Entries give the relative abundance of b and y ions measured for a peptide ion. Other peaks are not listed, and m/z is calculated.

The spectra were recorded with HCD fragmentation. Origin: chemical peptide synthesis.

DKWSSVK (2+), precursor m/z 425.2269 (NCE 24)
- 147.1128 : 25 = y_1
- 244.1292 : 14 = b_2
- 246.1812 : 3 = y_2
- 333.2133 : 4 = y_3
- 367.7134 : 41 = y_6++
- 420.2453 : 26 = y_4
- 430.2085 : 5 = b_3
- 517.2405 : 2 = b_4
- 604.2725 : 2 = b_5
- 606.3246 : 100 = y_5
- 703.3409 : 6 = b_6
- 734.4196 : 1 = y_6

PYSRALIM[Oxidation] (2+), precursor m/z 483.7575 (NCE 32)
- 166.0532 : 100 = y_1
- 261.1234 : 8 = b_2
- 279.1373 : 16 = y_2
- 288.1505 : 3 = b_5++
- 344.6925 : 23 = b_6++
- 401.2345 : 5 = b_7++
- 504.2565 : 6 = b_4
- 575.2936 : 11 = b_5
- 619.3596 : 3 = y_5
- 688.3777 : 64 = b_6
- 706.3916 : 57 = y_6
- 801.4617 : 36 = b_7
- 869.4550 : 58 = y_7

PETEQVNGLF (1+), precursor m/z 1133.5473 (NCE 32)
- 166.0863 : 3 = y_1
- 227.1026 : 54 = b_2
- 279.1703 : 2 = y_2
- 328.1503 : 59 = b_3
- 450.2347 : 8 = y_4
- 457.1929 : 54 = b_4
- 585.2515 : 100 = b_5
- 684.3199 : 39 = b_6
- 798.3629 : 8 = b_7
- 855.3843 : 13 = b_8
- 968.4683 : 4 = b_9

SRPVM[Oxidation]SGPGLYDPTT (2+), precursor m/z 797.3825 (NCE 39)
- 120.0655 : 13 = y_1
- 221.1132 : 60 = y_2
- 244.1404 : 38 = b_2
- 318.1660 : 100 = y_3
- 341.1932 : 2 = b_3
- 366.1789 : 4 = b_7++
- 414.7053 : 4 = b_8++
- 433.1929 : 9 = y_4
- 440.2616 : 13 = b_4
- 443.2160 : 10 = b_9++
- 499.7580 : 4 = b_10++
- 587.2970 : 8 = b_5
- 674.3290 : 4 = b_6
- 731.3505 : 20 = b_7
- 885.4247 : 27 = b_9
- 998.5088 : 15 = b_10
- 1161.5721 : 5 = b_11
- 1276.5990 : 18 = b_12

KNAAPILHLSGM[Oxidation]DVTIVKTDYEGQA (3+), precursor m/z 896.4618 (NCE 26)
- 218.1135 : 18 = y_2
- 275.1350 : 18 = y_3
- 314.1823 : 18 = b_3
- 385.2194 : 36 = b_4
- 423.2532 : 64 = b_8++
- 479.7953 : 36 = b_9++
- 523.3113 : 27 = b_10++
- 595.3562 : 18 = b_6
- 625.3397 : 18 = b_12++
- 682.8532 : 73 = b_13++
- 708.4403 : 27 = b_7
- 732.3874 : 100 = b_14++
- 782.9113 : 55 = b_15++
- 839.4532 : 73 = b_16++
- 845.4992 : 18 = b_8
- 888.9875 : 91 = b_17++
- 911.4105 : 36 = y_8
- 1010.4789 : 45 = y_9
- 1061.0723 : 18 = b_20++
- 1123.5630 : 36 = y_10
- 1152.0830 : 45 = y_21++
- 1187.6016 : 18 = y_22++
- 1223.1201 : 18 = y_23++
- 1224.6107 : 45 = y_11
- 1235.6360 : 18 = b_23++
- 1280.1416 : 45 = y_24++

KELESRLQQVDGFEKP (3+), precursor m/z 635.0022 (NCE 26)
- 116.0706 : 48 = y_1
- 244.1656 : 10 = y_2
- 258.1448 : 10 = b_2
- 577.2980 : 5 = y_5
- 606.3408 : 5 = b_10++
- 663.8542 : 19 = b_11++
- 692.3650 : 10 = b_12++
- 702.3675 : 5 = y_12++
- 765.8992 : 29 = b_13++
- 766.8888 : 10 = y_13++
- 823.4308 : 24 = y_14++
- 830.4205 : 100 = b_14++
- 887.9521 : 29 = y_15++
- 894.4680 : 38 = b_15++

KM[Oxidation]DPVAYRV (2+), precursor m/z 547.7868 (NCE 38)
- 274.1874 : 2 = y_2
- 276.1376 : 3 = b_2
- 352.7081 : 2 = y_6++
- 391.1646 : 4 = b_3
- 437.2507 : 3 = y_3
- 508.2878 : 9 = y_4
- 607.3562 : 4 = y_5
- 704.4090 : 100 = y_6
- 819.4359 : 16 = y_7
- 966.4713 : 4 = y_8